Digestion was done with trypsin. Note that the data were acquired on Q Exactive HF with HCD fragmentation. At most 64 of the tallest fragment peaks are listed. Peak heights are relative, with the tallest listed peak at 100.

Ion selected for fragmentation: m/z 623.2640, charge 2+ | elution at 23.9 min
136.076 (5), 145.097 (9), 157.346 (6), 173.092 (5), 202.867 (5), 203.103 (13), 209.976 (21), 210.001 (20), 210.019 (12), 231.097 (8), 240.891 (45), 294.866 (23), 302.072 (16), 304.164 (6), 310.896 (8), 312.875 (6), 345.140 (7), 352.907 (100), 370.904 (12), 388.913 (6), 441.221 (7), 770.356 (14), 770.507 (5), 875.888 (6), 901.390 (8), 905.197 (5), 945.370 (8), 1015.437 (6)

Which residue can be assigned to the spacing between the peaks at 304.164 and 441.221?
They sit 137.057 apart, and that matches histidine (H) (residue mass 137.059).

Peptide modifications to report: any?
The answer is no.

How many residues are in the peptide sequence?
Residues: 10.

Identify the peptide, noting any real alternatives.
TENMDVDHER 0.99

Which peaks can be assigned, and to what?
- 203.103: a2
- 231.097: b2
- 304.164: y2
- 345.140: b3
- 441.221: y3
- 770.356: y6
- 901.390: y7
- 1015.437: y8

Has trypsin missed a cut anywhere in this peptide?
None were missed.